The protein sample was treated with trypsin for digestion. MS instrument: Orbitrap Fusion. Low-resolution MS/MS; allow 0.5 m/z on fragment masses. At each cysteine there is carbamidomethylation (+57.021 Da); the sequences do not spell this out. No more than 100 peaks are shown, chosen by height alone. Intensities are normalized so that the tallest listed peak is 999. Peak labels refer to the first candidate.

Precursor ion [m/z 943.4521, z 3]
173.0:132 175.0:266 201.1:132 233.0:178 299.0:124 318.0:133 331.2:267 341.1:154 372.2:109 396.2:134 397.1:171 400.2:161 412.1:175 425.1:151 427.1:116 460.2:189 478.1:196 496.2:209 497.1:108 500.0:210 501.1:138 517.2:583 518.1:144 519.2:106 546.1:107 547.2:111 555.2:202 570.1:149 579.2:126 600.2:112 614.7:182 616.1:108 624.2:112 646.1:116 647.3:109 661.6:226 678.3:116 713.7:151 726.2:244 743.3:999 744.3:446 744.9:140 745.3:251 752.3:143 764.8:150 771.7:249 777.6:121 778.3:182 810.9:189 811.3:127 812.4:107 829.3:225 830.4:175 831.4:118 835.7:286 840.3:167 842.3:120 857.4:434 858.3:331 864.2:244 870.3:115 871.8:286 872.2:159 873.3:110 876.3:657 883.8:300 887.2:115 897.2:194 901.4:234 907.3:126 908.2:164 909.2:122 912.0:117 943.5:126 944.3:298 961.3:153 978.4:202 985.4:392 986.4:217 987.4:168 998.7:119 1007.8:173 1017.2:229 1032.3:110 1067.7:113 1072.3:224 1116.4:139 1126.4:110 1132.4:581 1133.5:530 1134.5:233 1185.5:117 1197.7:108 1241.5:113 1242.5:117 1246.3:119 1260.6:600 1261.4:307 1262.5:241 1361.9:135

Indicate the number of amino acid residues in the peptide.
It contains 25 residues.

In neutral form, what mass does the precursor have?
First m/z − 1.00728, then × 3: 2827.334 Da.

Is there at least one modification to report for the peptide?
None to report.

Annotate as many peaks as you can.
175.0: y1+; 331.2: y3+; 517.2: y4+; 743.3: y6+; 857.4: y7+; 985.4: y8+; 1132.4: y9+; 1260.6: y10+; 425.1: b4+; 496.2: b5+; 907.3: b9+; 978.4: b10+; 518.1: y4+ M+1; 744.3: y6+ M+1; 1261.4: y10+ M+1

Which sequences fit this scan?
GEHTAPSNLAFDQSLQFQNPEWGVR
Reliability: 0.99

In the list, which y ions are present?
y1, y3, y4, y6, y7, y8, y9 and y10.

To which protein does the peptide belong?
SAM-dependent methyltransferase (Tery_4757, Q10VL3), residues 149 to 173.